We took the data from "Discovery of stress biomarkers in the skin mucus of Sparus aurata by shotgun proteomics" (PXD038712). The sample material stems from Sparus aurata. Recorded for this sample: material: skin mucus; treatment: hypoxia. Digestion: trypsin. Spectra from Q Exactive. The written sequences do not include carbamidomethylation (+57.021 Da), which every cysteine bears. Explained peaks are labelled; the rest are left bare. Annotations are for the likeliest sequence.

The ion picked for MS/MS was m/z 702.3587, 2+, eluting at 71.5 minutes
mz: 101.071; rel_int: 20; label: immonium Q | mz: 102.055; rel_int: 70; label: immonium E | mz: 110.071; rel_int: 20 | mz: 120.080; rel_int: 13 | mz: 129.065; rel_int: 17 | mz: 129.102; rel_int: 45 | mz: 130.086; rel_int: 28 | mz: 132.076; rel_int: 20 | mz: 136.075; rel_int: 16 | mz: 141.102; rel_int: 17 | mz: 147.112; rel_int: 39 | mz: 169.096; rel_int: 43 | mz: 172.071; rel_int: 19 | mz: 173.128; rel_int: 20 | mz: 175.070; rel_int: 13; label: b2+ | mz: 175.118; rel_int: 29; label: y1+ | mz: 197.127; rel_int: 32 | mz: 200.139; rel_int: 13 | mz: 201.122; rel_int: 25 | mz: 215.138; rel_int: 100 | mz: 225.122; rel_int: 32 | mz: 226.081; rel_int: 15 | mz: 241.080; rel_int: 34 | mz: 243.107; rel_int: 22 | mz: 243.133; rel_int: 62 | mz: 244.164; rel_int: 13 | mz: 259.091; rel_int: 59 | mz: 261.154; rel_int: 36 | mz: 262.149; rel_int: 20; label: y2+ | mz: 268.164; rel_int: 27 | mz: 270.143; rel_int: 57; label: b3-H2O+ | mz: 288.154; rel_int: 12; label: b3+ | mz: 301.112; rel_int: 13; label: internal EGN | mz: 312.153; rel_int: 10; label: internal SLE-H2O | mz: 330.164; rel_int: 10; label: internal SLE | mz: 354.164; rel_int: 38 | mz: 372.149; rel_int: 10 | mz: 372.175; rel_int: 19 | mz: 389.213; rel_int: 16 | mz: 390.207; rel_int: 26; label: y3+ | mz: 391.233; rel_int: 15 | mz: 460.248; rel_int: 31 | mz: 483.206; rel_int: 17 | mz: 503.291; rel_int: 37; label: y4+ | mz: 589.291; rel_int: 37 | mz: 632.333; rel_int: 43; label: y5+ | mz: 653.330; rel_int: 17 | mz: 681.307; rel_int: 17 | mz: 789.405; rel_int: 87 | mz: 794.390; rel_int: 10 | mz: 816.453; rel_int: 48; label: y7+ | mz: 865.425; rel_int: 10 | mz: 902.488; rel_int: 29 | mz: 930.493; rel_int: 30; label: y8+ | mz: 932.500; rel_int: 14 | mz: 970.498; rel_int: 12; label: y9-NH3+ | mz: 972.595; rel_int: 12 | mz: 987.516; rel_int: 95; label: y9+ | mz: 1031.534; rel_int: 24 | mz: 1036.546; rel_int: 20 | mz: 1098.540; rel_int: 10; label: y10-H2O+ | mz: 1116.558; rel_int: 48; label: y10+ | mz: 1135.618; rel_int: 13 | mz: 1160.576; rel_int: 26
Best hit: SSLEGNLAEIQSR
Probability: 0.99
Alternatives: none
Mods: none; Formula: C57H98N18O23; Cleavages seen: 10 of 12; Taxon: Sparus aurata; Observed mass: 1402.703 Da